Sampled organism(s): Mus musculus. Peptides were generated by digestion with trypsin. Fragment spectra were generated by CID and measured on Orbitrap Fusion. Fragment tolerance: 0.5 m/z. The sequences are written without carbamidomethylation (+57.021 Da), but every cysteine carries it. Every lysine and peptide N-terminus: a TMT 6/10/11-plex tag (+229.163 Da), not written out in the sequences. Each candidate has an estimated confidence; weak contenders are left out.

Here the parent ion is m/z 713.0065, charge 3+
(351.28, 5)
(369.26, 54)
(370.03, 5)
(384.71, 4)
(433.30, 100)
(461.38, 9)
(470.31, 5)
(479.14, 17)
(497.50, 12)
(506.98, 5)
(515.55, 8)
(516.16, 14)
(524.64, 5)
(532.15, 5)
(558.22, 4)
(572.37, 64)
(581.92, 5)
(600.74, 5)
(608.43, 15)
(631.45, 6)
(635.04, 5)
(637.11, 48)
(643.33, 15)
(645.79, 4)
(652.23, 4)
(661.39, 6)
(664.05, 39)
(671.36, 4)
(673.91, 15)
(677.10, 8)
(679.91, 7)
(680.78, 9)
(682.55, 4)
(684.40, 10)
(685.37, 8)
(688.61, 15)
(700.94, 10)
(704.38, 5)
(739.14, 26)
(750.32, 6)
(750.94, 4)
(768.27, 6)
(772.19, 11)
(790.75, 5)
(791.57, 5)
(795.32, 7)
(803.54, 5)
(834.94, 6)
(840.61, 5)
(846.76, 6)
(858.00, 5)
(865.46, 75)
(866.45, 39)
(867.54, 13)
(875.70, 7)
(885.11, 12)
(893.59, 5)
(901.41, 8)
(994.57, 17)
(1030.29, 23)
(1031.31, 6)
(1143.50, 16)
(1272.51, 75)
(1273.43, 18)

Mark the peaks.
369.26 → y3+
470.31 → y4+
671.36 → y6+
768.27 → y7+
384.71 → y7++
865.46 → y8+
433.30 → y8++
994.57 → y9+
497.50 → y9++
772.19 → b4+
901.41 → b5+
1030.29 → b6+
1143.50 → b7+
572.37 → b7++
1272.51 → b8+
637.11 → b8++
885.11 → b13++
351.28 → y3-H2O+
750.32 → y7-H2O+
803.54 → b5-H3PO4+
516.16 → a2+ or b6++
680.78 → precursor-H3PO4+++
866.45 → y8+ isotope
1031.31 → b6+ isotope
1273.43 → b8+ isotope

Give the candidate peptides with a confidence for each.
S[Phospho]FEVEEIEPPNSTPPR - 99%

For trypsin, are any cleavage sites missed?
The peptide contains none.